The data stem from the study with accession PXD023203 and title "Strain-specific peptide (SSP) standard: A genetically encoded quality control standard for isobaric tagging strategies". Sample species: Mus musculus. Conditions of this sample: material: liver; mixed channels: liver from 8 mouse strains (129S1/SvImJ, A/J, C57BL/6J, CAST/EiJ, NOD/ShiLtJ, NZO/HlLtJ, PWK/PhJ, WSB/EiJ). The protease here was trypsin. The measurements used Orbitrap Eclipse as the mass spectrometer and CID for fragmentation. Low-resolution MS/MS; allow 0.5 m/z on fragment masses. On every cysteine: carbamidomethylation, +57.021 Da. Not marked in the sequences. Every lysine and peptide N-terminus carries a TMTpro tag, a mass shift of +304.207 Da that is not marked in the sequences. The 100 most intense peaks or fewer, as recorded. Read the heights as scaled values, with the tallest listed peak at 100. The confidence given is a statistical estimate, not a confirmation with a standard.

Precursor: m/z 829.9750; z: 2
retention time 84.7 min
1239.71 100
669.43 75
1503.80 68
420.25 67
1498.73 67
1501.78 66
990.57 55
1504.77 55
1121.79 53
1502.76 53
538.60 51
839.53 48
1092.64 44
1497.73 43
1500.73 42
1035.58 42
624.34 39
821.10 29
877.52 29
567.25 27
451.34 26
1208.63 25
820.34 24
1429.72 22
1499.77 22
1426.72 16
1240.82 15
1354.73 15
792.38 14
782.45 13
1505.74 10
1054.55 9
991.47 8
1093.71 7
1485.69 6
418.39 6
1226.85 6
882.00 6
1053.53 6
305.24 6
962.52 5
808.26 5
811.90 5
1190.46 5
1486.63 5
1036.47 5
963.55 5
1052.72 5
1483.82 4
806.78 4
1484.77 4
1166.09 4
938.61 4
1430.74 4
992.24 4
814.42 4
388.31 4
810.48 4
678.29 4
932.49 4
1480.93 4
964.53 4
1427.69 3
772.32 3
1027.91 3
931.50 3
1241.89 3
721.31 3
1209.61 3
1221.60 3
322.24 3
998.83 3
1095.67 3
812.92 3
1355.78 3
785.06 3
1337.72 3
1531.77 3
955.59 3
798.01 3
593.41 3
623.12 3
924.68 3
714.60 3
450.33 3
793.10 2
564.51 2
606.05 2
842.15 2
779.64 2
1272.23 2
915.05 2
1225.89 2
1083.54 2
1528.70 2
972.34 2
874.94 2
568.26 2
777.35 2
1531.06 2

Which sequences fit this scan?
#1 DFGPVGIMSK (0.99)

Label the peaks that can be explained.
y1 451.34 | y3 669.43 | y4 782.45 | y5 839.53 | y6 938.61 | y7 1035.58 | y8 1092.64 | y9 1239.71 | b1 420.25 | b2 567.25 | b3 624.34 | b4 721.31 | b5 820.34 | b6 877.52 | b7 990.57 | b9 1208.63 | a5 792.38 | precursor-18^2 821.10 | b2+i 568.26 | b7+i 991.47 | y7+i 1036.47 | b9+i 1209.61 | y9+i 1240.82

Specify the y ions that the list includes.
y1, y3, y4, y5, y6, y7, y8 and y9.